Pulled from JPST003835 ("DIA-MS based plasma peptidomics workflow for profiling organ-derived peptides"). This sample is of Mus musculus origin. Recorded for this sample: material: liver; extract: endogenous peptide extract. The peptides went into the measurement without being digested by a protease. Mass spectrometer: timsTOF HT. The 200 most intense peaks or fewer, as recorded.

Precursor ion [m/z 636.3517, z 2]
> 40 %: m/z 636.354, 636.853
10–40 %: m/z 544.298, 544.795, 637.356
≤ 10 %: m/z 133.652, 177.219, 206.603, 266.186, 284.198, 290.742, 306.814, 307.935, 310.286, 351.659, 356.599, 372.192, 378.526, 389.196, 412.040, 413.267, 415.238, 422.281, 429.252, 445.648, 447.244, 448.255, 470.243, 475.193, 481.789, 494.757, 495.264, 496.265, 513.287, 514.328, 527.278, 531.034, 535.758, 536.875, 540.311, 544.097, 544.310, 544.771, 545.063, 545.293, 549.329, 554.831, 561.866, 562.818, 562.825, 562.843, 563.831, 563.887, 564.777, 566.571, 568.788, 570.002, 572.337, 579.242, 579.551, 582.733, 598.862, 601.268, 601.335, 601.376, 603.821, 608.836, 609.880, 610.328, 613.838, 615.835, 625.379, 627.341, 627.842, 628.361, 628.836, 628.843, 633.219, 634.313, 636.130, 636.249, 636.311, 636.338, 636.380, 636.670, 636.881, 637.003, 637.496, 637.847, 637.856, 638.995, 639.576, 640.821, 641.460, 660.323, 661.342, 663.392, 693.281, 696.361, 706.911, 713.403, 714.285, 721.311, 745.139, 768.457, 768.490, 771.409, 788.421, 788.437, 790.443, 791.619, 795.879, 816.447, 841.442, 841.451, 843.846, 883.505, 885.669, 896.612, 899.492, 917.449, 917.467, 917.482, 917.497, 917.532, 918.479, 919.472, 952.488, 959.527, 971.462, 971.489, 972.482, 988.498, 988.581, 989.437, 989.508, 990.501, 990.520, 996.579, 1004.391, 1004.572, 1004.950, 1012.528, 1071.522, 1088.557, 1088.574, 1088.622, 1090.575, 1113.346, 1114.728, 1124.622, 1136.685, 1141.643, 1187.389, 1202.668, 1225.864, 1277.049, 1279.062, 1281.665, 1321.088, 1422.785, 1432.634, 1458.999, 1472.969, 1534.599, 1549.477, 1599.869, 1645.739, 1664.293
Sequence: AIVAEKRDLQE [99%]
Precursor error: +0.6 ppm | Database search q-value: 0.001 | Protein: Leucine-rich PPR motif-containing protein, mitochondrial (Lrpprc, Q6PB66) | Protein positions: 60-70 | Neutral mass: 1270.689 Da
What each peak is: 389.20 is y3 +LQE | 660.32 is y5 +RD | 788.42 is y6 +K | 917.47 is y7 +E | 988.50 is y8 +A | 494.76 is y8^2 | 544.30 is y9^2 +V | 284.20 is b3 +AIV | 768.46 is b7 | 883.51 is b8 +D | 996.58 is b9 +L | 1124.62 is b10 +Q | 562.83 is b10^2 | 771.41 is y6-NH3 | 971.49 is y8-NH3 | 266.19 is b3-H2O | 627.34 is parent-H2O^2 | 627.84 is parent-NH3^2 | 636.35 is parent^2 | 544.80 is y9^2+i | 545.29 is y9^2+2i | 636.85 is parent^2+i | 637.36 is parent^2+2i | 637.86 is parent^2+3i | 989.51 is y8+i | 990.52 is y8+2i